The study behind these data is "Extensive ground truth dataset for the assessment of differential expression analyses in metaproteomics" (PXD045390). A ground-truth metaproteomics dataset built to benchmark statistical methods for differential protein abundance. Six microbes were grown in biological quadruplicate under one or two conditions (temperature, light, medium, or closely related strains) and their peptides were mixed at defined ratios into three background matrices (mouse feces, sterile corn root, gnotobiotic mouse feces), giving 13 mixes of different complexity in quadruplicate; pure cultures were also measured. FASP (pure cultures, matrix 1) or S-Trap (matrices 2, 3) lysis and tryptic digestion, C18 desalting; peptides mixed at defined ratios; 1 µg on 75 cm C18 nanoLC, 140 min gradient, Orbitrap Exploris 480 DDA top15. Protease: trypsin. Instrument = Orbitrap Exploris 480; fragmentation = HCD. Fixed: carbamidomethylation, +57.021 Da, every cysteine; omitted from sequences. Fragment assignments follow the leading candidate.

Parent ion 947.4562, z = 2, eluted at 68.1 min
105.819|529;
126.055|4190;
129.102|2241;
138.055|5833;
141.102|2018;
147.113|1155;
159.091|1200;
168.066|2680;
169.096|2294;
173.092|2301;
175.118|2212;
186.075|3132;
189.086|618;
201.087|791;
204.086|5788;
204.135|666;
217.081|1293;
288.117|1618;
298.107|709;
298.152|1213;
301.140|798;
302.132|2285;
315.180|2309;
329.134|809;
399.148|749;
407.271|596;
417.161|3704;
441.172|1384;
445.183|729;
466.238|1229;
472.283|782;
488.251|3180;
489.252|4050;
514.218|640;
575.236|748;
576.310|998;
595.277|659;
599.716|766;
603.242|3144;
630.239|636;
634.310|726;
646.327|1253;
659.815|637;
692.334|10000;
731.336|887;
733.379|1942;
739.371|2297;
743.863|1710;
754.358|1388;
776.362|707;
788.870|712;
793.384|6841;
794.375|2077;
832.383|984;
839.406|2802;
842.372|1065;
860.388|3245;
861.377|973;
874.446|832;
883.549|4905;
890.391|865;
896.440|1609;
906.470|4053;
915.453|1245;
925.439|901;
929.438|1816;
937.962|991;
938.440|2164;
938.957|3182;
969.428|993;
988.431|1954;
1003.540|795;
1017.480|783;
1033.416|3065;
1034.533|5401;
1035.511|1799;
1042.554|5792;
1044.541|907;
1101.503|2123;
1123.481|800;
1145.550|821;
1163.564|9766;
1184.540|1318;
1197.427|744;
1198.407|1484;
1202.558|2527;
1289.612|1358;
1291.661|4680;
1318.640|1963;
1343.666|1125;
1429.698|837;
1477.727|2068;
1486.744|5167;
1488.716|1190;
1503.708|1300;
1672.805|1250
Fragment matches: 175.118 (y_1), 466.238 (y_3), 595.277 (y_4), 692.334 (y_5), 793.384 (y_6), 906.470 (y_7), 1034.533 (y_8), 1163.564 (y_9), 1291.661 (y_10), 646.327 (y_10^2+), 1477.727 (y_11), 739.371 (y_11^2+), 839.406 (y_13^2+), 217.081 (b_2), 288.117 (b_3), 417.161 (b_4), 603.242 (b_5), 731.336 (b_6), 860.388 (b_7), 988.431 (b_8), 1101.503 (b_9), 1202.558 (b_10), 776.362 (y_6-NH3), 1017.480 (y_8-NH3), 1145.550 (y_9-H2O), 399.148 (b_4-H2O), 842.372 (b_7-H2O), 1184.540 (b_10-H2O), 189.086 (a_2), 832.383 (a_7), 938.440 (prec-H2O^2+), 938.957 (prec-NH3^2+), 173.092 (internal-AE-CO), 201.087 (internal-AE), 315.180 (internal-WK), 159.091 (immonium W)
Hits:
- TDAEWKEQLTPEQYR 99%
Mods: none; Precursor error: +3.9 ppm; Bonds covered: 12 of 14; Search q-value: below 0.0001